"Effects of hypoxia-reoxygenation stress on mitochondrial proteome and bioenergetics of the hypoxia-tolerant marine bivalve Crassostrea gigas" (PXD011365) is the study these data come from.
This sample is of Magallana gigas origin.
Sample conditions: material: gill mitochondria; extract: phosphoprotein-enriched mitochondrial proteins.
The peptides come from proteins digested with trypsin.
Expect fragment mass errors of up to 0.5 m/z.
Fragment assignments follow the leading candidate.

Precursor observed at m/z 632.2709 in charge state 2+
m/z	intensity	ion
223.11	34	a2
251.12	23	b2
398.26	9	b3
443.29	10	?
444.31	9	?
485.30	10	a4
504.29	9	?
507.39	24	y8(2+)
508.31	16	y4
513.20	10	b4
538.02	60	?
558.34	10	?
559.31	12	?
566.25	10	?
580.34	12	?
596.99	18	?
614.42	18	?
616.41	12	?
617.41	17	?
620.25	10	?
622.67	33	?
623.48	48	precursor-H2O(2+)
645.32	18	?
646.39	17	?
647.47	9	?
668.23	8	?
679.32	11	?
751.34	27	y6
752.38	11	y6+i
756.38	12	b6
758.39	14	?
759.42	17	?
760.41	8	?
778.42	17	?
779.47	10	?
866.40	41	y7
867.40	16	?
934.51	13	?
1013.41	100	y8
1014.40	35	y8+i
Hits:
1. SYFDGWEMTK: 0.90
Mods: none
Molecular formula: C58H78N12O18S
Intensity explained: 50%
Protein: Complement component 1 Q subcomponent-binding protein, mitochondrial (A0A8W8MZ25)
Observed mass: 1262.527 Da